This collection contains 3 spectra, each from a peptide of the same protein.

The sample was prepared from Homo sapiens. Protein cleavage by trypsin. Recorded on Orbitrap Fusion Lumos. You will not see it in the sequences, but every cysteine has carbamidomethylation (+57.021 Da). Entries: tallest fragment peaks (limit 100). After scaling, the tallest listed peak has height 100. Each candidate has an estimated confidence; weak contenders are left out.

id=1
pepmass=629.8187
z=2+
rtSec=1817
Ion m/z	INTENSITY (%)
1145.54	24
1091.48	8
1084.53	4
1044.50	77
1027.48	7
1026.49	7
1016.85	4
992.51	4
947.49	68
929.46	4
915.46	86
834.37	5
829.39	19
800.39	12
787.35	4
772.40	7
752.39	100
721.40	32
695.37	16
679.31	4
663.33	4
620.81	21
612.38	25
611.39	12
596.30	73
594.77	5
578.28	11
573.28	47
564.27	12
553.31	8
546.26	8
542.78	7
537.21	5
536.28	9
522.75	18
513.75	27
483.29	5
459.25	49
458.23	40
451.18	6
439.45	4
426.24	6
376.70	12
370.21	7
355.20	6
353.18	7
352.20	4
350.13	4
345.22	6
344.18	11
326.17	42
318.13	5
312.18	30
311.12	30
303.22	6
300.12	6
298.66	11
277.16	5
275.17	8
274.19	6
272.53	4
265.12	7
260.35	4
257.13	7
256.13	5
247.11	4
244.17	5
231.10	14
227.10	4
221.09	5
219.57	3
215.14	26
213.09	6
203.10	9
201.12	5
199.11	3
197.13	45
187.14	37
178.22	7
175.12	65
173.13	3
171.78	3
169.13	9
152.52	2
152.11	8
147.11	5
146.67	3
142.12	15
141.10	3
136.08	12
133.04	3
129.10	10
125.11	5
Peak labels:
mz,ion
136.08,imm(Y)
175.12,y1
187.14,a2
197.13,b2-18
203.10,internal TE-28
213.09,internal TE-18
215.14,b2
221.09,internal YG
231.10,internal TE
312.18,y2
326.17,b3-18
344.18,b3
350.13,internal EYG
376.70,y6^2+
451.18,internal TEYG
458.23,y7^2+
459.25,y3
513.75,y8-18^2+
522.75,y8^2+
546.26,b5-18
564.27,b5
573.28,y9^2+
596.30,y4
620.81,parent-18^2+
663.33,b6
695.37,y5
752.39,y6
772.40,a7
800.39,b7
915.46,y7
929.46,b8-18
1026.49,y8-18
1027.48,y8-17
1044.50,y8
1084.53,b9
1145.54,y9
Possible peptides:
1. LTEYGVHFHR (confidence 99%)

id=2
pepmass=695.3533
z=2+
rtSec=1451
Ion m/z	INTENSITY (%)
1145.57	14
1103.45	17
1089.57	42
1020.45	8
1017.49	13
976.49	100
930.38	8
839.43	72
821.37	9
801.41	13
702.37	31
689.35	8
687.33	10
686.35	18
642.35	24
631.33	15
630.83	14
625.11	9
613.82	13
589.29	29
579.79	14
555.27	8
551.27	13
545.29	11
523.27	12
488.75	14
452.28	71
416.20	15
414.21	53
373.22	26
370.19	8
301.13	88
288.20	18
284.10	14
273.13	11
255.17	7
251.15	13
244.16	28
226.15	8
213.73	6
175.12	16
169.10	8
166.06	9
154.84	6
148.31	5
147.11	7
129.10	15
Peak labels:
mz,ion
175.12,y1
251.15,internal HI
273.13,a2
301.13,b2
373.22,y3
414.21,b3
488.75,y8^2+
523.27,a4
545.29,y9^2+
551.27,b4
589.29,y5
613.82,y10^2+
686.35,parent-18^2+
702.37,y6
801.41,b6
839.43,y7
976.49,y8
1017.49,b8
1089.57,y9
Possible peptides:
1. YHIHHISEPTR (confidence 99%)

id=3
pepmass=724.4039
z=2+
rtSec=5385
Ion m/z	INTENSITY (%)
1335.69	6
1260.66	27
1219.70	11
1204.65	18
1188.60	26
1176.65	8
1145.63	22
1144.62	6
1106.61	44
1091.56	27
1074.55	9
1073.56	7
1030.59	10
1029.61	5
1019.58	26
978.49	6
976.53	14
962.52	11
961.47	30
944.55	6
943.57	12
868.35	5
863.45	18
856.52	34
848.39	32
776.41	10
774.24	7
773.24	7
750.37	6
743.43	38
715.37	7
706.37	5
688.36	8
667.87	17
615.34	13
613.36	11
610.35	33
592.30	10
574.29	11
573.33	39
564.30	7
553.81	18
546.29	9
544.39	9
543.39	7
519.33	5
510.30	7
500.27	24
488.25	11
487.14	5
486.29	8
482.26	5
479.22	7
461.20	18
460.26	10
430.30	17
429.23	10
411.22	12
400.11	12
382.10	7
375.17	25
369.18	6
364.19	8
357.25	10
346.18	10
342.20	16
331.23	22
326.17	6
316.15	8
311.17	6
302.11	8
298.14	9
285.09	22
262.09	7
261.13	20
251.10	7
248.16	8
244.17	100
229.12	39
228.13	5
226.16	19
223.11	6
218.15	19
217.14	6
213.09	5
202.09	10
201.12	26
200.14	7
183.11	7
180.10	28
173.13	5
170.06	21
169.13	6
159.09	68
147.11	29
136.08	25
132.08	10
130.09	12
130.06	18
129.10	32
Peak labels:
mz,ion
129.10,y1-18
130.09,y1-17
136.08,imm(Y)
147.11,y1
201.12,a2
223.11,internal SY-28
226.16,y2-18
229.12,b2
244.17,y2
251.10,internal SY
298.14,internal DLS-18
316.15,internal DLS
342.20,b3
346.18,internal LSY-18
357.25,y3
364.19,internal LSY
411.22,b4-18
429.23,b4
479.22,internal DLSY
486.29,y4
500.27,internal IKEE
510.30,y8^2+
546.29,b9^2+
553.81,y9^2+
564.30,a5
574.29,b5-18
592.30,b5
610.35,y10^2+
615.34,y5
667.87,y11^2+
743.43,y6
856.52,y7
962.52,b8
1019.58,y8
1073.56,b9-18
1074.55,b9-17
1091.56,b9
1106.61,y9
1176.65,a10
1204.65,b10
1219.70,y10
Possible peptides:
1. LDLSYIKEELPK (confidence 99%)
Likely also present: WDDSGNDIIVLAK (2+, m/z 723.37): y2 218.15, b2 302.11, y3 331.23, y4 430.30, y5 543.39, y11 1144.62

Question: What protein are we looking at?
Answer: Tyrosine-protein phosphatase non-receptor type 13 (PTPN13, Q12923).